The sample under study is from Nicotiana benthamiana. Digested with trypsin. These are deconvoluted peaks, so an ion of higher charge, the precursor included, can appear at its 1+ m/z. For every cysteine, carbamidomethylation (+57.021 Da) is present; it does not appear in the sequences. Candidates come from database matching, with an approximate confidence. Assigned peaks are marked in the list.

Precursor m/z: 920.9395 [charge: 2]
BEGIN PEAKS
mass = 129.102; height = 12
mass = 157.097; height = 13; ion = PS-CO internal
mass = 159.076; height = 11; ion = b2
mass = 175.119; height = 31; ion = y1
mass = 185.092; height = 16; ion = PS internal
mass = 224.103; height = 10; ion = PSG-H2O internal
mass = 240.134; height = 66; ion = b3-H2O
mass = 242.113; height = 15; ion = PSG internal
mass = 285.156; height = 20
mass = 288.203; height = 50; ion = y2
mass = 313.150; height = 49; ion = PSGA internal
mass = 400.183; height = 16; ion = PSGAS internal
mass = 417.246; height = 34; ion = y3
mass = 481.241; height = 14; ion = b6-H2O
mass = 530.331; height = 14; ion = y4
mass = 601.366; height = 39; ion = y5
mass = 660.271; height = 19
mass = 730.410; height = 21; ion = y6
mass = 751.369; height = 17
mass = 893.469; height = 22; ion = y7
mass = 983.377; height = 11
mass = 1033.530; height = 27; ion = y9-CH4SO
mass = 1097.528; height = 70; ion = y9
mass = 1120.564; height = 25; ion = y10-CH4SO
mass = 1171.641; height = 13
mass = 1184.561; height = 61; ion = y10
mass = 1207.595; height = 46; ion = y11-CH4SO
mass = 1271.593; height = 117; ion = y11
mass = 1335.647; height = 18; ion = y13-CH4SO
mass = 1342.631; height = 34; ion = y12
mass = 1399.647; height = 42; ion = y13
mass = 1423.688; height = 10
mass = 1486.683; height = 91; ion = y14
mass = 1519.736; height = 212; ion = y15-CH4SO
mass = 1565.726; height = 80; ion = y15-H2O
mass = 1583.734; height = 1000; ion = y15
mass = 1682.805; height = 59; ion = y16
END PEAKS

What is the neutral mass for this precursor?
(m/z − 1.00728) × 2 = 1839.864 Da.

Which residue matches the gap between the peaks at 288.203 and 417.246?
The separation is 129.043, consistent with glutamate (E) at residue mass 129.043.

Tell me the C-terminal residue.
It is arginine (R).

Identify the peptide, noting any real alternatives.
ASVPSGASSGM[Oxidation]YEAIELR
Conf.: near certain

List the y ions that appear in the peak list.
y1, y2, y3, y4, y5, y6, y7, y9, y10, y11, y12, y13, y14, y15 and y16.

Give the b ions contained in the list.
b2.

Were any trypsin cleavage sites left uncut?
It has none.